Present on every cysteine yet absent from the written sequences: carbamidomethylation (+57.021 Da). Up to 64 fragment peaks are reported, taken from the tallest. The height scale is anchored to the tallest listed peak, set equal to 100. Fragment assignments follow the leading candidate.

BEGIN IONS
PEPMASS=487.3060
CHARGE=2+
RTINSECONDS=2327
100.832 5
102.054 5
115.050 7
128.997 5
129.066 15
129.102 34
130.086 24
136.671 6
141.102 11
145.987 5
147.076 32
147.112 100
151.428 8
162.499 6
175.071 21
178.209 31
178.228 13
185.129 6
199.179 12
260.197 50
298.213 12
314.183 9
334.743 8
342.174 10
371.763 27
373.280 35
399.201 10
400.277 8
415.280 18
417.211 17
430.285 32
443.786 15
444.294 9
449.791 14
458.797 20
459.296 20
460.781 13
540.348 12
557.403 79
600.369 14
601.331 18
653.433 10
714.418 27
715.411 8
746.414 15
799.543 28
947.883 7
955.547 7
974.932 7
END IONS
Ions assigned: 129.102 = y1-H2O, 130.086 = y1-NH3, 147.076 = a2, 147.112 = y1, 175.071 = b2, 185.129 = internal AI, 260.197 = y2, 298.213 = internal AIL, 314.183 = internal K(+114.04)A, 373.280 = y3, 399.201 = b3-H2O, 400.277 = y6++, 417.211 = b3, 443.786 = y7++, 540.348 = internal K(+114.04)AIL, 557.403 = y5, 601.331 = b5, 714.418 = b6, 799.543 = y6
Top hit: SSK(+114.04)AILIK
Certainty: 99%
Mods: a diglycine remnant of ubiquitin on K3
Molecular formula: C43H80N12O13
Calculated monoisotopic mass: 972.5968 Da
Intensity explained: 59%
Bond coverage: 6 of 7
Order taken from the database: A4-I5

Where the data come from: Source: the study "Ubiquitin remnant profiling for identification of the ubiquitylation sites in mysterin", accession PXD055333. The sample was obtained from Homo sapiens. The sample: strain: HEK293T; material: cells; genotype: mysterin RING finger mutant (H4014N) overexpression; extract: K-ε-GG ubiquitin remnant peptide enrichment. The protease used was trypsin. The instrument was Orbitrap Fusion Lumos, and the fragmentation method was HCD.